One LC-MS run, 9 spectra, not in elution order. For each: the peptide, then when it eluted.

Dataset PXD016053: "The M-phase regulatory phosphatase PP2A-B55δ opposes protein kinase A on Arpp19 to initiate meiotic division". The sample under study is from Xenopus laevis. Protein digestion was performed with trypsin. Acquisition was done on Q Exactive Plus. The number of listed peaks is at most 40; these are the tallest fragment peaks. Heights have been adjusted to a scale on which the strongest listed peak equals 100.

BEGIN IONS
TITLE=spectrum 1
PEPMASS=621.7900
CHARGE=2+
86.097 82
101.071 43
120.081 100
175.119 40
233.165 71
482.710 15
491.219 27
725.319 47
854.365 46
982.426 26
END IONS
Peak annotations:
  86.097 L/I immonium
  101.071 Q immonium
  120.081 F immonium
  175.119 y1
  233.165 a2
  482.710 y8-H2O++
  491.219 y4
  725.319 y6
  854.365 y7
  982.426 y8
Peptide call: FLQESFSNDR, probability 0.99
Recorded at 32.5 min

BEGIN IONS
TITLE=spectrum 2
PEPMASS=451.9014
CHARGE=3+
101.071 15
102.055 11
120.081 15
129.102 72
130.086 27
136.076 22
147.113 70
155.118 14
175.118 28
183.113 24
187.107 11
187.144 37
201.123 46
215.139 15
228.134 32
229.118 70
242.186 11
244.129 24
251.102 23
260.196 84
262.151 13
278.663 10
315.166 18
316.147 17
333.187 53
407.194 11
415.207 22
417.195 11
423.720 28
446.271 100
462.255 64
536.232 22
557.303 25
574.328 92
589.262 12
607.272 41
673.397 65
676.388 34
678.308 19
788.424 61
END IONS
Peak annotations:
  102.055 E immonium
  129.102 y1-H2O
  130.086 y1-NH3
  136.076 Y immonium
  147.113 y1
  242.186 y2-H2O
  244.129 b2
  260.196 y2
  316.147 int. LSD
  407.194 b3
  417.195 int. TLSD
  462.255 y4
  536.232 b4
  589.262 b5-H2O
  607.272 b5
  676.388 y6
  678.308 b6
Peptide call: KDYEAATLSDIK, probability 0.99
Recorded at 37.9 min

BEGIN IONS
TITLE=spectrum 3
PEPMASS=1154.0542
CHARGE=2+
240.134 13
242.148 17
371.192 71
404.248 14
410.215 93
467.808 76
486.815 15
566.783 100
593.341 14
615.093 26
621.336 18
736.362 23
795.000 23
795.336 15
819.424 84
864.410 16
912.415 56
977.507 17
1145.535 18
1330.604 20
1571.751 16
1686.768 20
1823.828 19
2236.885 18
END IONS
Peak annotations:
  242.148 b2
  371.192 b3
  404.248 y3
  593.341 a5
  621.336 b5
  736.362 b6
  864.410 b7
  912.415 y7
  977.507 b8
  1145.535 p-NH3++
  1330.604 y11
  1571.751 y13
  1686.768 y14
  1823.828 y15
Peptide call: IQEIHDQLETTSSEYEKEK, probability 0.99
Recorded at 36.0 min

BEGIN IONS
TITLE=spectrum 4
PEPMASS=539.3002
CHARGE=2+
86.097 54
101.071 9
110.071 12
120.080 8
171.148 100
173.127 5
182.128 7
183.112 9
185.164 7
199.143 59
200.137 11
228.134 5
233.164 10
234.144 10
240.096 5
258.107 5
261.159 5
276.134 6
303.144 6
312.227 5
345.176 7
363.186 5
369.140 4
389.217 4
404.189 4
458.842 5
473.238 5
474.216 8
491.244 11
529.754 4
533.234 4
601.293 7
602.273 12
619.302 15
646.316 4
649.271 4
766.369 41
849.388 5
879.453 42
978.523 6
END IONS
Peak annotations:
  86.097 L/I immonium
  101.071 Q immonium
  120.080 F immonium
  171.148 a2
  199.143 b2
  233.164 int. IF-CO
  234.144 y2
  240.096 int. QE-H2O
  258.107 int. QE
  261.159 int. IF
  276.134 int. FQ
  312.227 b3
  345.176 y3-H2O
  363.186 y3
  389.217 int. IFQ
  404.189 int. FQQ
  473.238 y4-H2O
  474.216 y4-NH3
  491.244 y4
  533.234 int. FQQE
  601.293 y5-H2O
  602.273 y5-NH3
  619.302 y5
  766.369 y6
  879.453 y7
  978.523 y8
Peptide call: VVIFQQESK, probability 0.99
Recorded at 28.5 min

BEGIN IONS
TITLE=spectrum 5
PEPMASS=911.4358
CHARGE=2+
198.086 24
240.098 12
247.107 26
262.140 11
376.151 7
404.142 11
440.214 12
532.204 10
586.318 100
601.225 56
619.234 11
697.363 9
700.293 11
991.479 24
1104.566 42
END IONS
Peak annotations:
  247.107 a2
  262.140 y2
  376.151 a3
  404.142 b3
  440.214 int. PNID
  532.204 b4
  586.318 y5
  601.225 b5-H2O
  619.234 b5
  700.293 b6-H2O
  991.479 y8
  1104.566 y9
Peptide call: [Gln->pyro-Glu]-QYEQSVINYQPNIDK, probability 0.99
Recorded at 53.5 min

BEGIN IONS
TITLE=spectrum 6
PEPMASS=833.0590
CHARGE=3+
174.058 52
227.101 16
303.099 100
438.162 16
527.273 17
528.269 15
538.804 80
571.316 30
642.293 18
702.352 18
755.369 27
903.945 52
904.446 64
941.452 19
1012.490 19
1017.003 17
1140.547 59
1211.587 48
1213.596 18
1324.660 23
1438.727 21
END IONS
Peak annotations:
  174.058 b1
  227.101 int. PE
  303.099 b2
  438.162 a3
  527.273 y4
  642.293 y5
  755.369 y6
  903.945 y16++
  904.446 y16++ isotope
  941.452 y7
  1012.490 y8
  1140.547 y9
  1211.587 y10
  1324.660 y11
  1438.727 y12
Peptide call: [Acetyl]-MEYGPAPEAANIAQAWLDSHQR, probability 0.99
Recorded at 76.7 min

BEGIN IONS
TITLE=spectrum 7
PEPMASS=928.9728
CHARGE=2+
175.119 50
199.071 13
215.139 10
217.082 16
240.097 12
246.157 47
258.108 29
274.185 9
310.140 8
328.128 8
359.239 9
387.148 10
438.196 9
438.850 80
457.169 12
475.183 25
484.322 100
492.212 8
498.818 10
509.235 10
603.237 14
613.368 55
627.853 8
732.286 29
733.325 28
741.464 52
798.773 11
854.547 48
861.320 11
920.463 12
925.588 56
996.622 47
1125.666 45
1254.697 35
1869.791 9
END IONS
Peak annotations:
  175.119 y1
  199.071 int. SE-H2O
  217.082 int. SE
  240.097 int. EQ-H2O
  258.108 int. EQ
  274.185 y2
  328.128 b3-H2O
  387.148 int. EQE
  457.169 b4-H2O
  475.183 b4
  484.322 y4
  492.212 int. FSEQ
  498.818 y9++
  603.237 b5
  613.368 y5
  627.853 y11++
  732.286 b6
  741.464 y6
  854.547 y7
  861.320 b7
  920.463 p-NH3++
  925.588 y8
  996.622 y9
  1125.666 y10
  1254.697 y11
Peptide call: [Gln->pyro-Glu]-QFSEQEEAALKEPIVR, probability 0.99
Recorded at 54.5 min

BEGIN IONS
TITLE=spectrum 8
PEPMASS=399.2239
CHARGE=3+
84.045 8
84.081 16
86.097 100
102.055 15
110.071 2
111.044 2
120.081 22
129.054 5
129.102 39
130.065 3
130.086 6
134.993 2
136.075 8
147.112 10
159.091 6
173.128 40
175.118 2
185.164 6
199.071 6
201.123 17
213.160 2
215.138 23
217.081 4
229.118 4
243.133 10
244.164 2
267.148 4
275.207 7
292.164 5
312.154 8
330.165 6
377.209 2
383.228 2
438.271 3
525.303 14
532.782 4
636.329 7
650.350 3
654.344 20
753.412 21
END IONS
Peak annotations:
  84.045 E-H2O immonium
  84.081 K-NH3 immonium
  86.097 L/I immonium
  102.055 E immonium
  129.102 y1-H2O
  130.086 y1-NH3
  136.075 Y immonium
  147.112 y1
  173.128 int. SL-CO
  185.164 int. LV-CO
  199.071 int. ES-H2O
  201.123 int. SL
  213.160 int. LV
  215.138 a2
  217.081 int. ES
  229.118 int. VE
  243.133 b2
  275.207 y2
  292.164 int. YK
  312.154 b3-H2O
  330.165 b3
  377.209 y6++
  438.271 y3
  525.303 y4
  532.782 y9-H2O++
  636.329 y5-H2O
  654.344 y5
  753.412 y6
Peptide call: LESLVESYKK, probability 0.99
Recorded at 33.1 min

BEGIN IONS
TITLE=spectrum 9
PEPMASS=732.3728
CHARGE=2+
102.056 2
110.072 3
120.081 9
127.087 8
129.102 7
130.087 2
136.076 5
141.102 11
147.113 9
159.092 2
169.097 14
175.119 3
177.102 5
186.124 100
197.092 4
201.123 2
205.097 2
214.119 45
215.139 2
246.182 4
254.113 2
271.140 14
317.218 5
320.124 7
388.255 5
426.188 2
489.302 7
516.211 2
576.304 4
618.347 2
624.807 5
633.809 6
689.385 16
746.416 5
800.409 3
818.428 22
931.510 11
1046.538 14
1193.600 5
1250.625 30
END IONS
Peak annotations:
  102.056 E immonium
  120.081 F immonium
  129.102 y1-H2O
  130.087 y1-NH3
  147.113 y1
  177.102 int. GF-CO
  186.124 a2
  197.092 b2-NH3
  205.097 int. GF
  214.119 b2
  246.182 y2
  254.113 b3-NH3
  271.140 b3
  317.218 y3
  320.124 int. GFD
  388.255 y4
  489.302 y5
  516.211 b5-NH3
  618.347 y6
  689.385 y7
  800.409 y8-H2O
  818.428 y8
  931.510 y9
  1046.538 y10
  1193.600 y11
  1250.625 y12
Peptide call: NVGFDIEAETAAVK, probability 0.99
Recorded at 52.1 min